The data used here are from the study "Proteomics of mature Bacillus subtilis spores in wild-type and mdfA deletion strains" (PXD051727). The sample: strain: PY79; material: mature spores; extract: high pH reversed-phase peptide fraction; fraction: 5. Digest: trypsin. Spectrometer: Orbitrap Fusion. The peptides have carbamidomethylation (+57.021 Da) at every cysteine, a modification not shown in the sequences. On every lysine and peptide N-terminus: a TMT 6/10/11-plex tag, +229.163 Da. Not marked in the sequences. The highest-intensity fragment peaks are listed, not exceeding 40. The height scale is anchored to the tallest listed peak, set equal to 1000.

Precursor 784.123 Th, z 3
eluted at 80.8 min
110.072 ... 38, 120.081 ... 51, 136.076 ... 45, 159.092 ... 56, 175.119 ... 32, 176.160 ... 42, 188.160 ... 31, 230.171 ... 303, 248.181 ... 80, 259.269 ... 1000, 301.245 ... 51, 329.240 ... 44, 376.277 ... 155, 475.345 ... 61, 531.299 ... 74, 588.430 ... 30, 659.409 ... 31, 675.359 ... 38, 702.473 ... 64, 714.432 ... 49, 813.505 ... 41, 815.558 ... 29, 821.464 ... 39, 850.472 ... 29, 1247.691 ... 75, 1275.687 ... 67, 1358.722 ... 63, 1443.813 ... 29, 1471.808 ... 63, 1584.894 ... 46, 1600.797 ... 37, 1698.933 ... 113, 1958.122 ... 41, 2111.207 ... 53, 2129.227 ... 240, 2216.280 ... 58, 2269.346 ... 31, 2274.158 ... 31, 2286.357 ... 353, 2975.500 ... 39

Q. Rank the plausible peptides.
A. VSDEEKEM(+15.99)LLNLVK (prob. 99%)

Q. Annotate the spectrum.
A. 230.171 whole tag | 301.245 a1 | 329.240 b1 | 376.277 y1 | 475.345 y2 | 531.299 b3 | 588.430 y3 | 702.473 y4 | 815.558 y5 | 1247.691 a7 | 1275.687 b7 | 1358.722 b8-CH4SO | 1471.808 b9-CH4SO | 1584.894 b10-CH4SO | 1698.933 b11-CH4SO | 1958.122 y13-CH4SO